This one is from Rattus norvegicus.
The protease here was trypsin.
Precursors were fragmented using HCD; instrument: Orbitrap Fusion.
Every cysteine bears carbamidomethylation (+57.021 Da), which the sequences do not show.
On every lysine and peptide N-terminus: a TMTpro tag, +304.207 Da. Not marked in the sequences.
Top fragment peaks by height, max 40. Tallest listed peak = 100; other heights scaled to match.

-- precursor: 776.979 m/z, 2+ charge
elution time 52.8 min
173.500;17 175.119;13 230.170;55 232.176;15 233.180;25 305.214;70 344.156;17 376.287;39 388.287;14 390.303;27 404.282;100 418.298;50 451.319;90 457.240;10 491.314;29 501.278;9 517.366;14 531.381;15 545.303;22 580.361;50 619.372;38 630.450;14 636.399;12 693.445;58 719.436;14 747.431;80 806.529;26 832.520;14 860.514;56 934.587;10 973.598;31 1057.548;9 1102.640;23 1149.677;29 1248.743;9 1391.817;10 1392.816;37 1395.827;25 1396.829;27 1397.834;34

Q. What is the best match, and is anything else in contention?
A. VSQQILEK
Estimated confidence: high, 99%

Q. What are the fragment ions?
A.
- y1, 451.319
- y2, 580.361
- y3, 693.445
- y4, 806.529
- y5, 934.587
- y7, 1149.677
- b1, 404.282
- b2, 491.314
- b3, 619.372
- b4, 747.431
- b5, 860.514
- b6, 973.598
- b7, 1102.640
- a1, 376.287
- a4, 719.436
- a5, 832.520
- int(SQQ), 344.156
- int(SQQI), 457.240
- cleaved tag, 305.214

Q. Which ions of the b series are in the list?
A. b1, b2, b3, b4, b5, b6 and b7.

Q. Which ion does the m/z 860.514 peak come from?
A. The peak at m/z 860.514 comes from b5, that is, the first 5 residues (VSQQI), charge 1+.